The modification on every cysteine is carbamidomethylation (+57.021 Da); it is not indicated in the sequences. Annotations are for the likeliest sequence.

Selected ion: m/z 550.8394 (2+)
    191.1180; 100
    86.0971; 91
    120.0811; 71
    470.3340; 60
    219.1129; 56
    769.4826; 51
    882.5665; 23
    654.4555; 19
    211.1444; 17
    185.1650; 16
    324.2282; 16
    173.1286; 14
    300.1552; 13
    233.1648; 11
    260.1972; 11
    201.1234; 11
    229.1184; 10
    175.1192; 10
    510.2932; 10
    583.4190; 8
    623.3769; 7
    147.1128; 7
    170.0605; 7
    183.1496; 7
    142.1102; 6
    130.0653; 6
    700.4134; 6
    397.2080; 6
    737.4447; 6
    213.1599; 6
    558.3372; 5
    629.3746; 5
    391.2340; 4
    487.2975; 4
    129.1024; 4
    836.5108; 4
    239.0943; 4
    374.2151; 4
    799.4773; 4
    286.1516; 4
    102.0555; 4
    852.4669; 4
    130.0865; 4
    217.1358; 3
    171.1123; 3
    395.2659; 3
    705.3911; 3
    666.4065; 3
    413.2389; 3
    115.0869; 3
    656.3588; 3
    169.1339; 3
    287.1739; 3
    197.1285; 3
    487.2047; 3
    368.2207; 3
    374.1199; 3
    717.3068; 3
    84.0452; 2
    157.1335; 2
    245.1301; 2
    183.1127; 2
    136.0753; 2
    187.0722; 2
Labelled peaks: imm. L/I (86.0971); imm. F (120.0811); y1-H2O (129.1024); y1-NH3 (130.0865); y1 (147.1128); internal-LP-CO (183.1496); internal-DA (187.0722); a2 (191.1180); internal-ID-CO (201.1234); internal-LP (211.1444); b2 (219.1129); internal-ID (229.1184); y2 (260.1972); internal-IDA (300.1552); internal-LPL (324.2282); internal-ALPL (395.2659); internal-DALP (397.2080); internal-IDAL (413.2389); y4 (470.3340); y5 (583.4190); y6 (654.4555); y7 (769.4826); y8 (882.5665)
Peptide call: AFIDALPLIK (high, 99%)
Mods: none | Elemental formula: C54H89N11O13 | Calculated mass: 1099.6641 Da | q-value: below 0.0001 | Neutral mass: 1099.664 Da
Likely interfering peptide: VSGAVELPVVAAALAQR, charge 3, m/z 550.99; its peaks: y1 (175.1192); y3 (374.2151); y4 (487.2975); y5 (558.3372); y6 (629.3746); b7 (656.3588); y7 (700.4134); y8 (799.4773)

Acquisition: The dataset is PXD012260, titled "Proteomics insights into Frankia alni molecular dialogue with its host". Sample source (organism): Frankia alni ACN14a. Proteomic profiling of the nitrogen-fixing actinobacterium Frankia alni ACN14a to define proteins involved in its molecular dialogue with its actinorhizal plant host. Sample conditions: strain: ACN14a. The proteins underwent trypsin digestion. Analysis was carried out on Q Exactive.